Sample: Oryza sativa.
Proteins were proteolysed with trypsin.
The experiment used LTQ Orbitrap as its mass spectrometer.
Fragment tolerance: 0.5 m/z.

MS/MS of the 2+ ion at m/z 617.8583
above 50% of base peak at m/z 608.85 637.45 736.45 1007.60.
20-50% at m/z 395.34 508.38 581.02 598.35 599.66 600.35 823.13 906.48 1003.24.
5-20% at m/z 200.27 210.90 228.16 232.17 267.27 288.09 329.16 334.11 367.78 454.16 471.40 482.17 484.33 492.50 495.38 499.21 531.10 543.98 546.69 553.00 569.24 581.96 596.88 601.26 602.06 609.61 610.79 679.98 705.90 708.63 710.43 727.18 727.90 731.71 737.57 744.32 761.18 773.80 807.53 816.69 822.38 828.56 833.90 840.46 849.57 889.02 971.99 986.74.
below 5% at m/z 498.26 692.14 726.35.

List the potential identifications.
1) NLTGLVELYGR (99%)

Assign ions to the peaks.
232.17: y2, 395.34: y3, 508.38: y4, 637.45: y5, 736.45: y6, 849.57: y7, 906.48: y8, 1007.60: y9, 228.16: b2, 329.16: b3, 499.21: b5, 598.35: b6, 840.46: b8, 482.17: b5-NH3, 710.43: b7-NH3, 822.38: b8-H2O, 200.27: a2, 471.40: a5, 608.85: precursor-H2O++, 737.57: y6 13C

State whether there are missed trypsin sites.
None were missed.

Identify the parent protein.
Sucrose synthase 3 (SUS3, Q43009), residues 589 to 599; number of other genes with the same peptide: 2.

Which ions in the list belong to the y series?
y2, y3, y4, y5, y6, y7, y8 and y9.